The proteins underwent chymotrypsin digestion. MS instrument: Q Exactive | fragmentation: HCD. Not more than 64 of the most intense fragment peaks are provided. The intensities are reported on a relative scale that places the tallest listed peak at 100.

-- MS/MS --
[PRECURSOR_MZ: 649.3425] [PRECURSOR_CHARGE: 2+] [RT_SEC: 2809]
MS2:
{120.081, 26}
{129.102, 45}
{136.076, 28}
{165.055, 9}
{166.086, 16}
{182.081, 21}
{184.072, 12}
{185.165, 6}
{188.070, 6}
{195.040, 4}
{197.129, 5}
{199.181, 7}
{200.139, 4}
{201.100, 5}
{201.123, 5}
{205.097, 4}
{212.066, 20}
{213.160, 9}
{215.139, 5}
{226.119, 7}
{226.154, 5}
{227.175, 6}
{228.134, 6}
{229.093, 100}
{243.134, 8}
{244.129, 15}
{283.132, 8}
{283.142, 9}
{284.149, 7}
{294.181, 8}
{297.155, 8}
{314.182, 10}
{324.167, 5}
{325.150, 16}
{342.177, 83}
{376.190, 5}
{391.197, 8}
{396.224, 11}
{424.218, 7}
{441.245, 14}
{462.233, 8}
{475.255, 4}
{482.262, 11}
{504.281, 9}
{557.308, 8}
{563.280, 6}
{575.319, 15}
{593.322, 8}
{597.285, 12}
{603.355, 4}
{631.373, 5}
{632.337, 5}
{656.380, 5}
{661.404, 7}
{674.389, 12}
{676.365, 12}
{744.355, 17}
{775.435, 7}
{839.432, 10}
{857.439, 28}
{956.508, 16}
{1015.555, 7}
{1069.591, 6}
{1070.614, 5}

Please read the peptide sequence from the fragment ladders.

The precursor m/z of 649.3425 at charge 2+ translates to a neutral mass of 1296.670 Da.

y series, reading in from the C-terminus, initial value water plus a proton (19.018):
y1 182.081: +163.063 = Y
y2 283.132: +101.051 = T
y4 482.262: +199.130 = perhaps A + K (order unknown)
y5 597.285: +115.023 = D
y6 744.355: +147.070 = F
y7 857.439: +113.084 = L/I
y8 956.508: +99.069 = V
y9 1069.591: +113.083 = L/I
What is left from the last y ion to MH+: 228.09 = perhaps M + P, or N + N (order unknown)

b series, N-terminal residue first, counted from a proton (1.007):
b2 229.093: +228.086 = perhaps M + P, or N + N (order unknown)
b3 342.177: +113.084 = L/I
b4 441.245: +99.068 = V
b? 1015.555: +574.310 = a stretch of undetermined residues
From: last b ion; to: whole peptide (MH+ - H2O); difference: 264.11 = perhaps T + Y (order unknown)

Putting the steps together: [gap 228.086]LVLFD[gap 199.130]TY. This is not a full sequence. Any L could be I.

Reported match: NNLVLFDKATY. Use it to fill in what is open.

- NN: calculated 228.086, observed 228.086
- KA: calculated 199.132, observed 199.130
Calculated mass 1296.671 Da; observed 1296.670 Da.

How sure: almost certain, 99%
Assignments:
ion	m/z
b(2)	229.093
b(3)	342.177
immonium Y	136.076
y(7)	857.439
immonium F	120.081
y(1)	182.081
b(2)-NH3	212.066
y(6)	744.355
y(8)	956.508
b(3)-NH3	325.150
int DK	244.129
b(4)	441.245
y(5)	597.285
y(4)	482.262
y(7)-H2O	839.432
a(3)	314.182
int LV	213.160
int LFDK	504.281
y(2)	283.132
int FDK	391.197
int FDKA	462.233
b(9)	1015.555
b(4)-NH3	424.218
int LV-CO	185.165
int NL	228.134
y(9)	1069.591
a(2)	201.100
int LFD	376.190
b(3)-H2O	324.167
int VLFD	475.255
int KA	200.139